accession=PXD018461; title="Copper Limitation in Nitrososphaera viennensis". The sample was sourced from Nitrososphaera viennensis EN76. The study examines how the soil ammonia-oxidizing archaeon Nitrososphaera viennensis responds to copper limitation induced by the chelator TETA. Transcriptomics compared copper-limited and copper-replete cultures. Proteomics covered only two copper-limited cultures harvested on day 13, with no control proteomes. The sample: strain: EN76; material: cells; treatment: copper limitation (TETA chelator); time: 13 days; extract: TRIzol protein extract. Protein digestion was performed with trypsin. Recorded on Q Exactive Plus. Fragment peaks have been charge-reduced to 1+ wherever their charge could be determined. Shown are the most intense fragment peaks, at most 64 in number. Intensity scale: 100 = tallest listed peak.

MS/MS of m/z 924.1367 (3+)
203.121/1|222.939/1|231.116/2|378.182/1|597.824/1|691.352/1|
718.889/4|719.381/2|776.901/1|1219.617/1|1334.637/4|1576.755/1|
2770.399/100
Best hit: VMFIGTGERIDDLEQFSPTRFVGR - 0.60
Observed mass: 2769.388 Da
Assigned peaks:
ion	m/z
a2	203.121
b2	231.116
b3	378.182
y10++	597.824
y12++	718.889
b11	1219.617
b12	1334.637
b14	1576.755
p	2770.399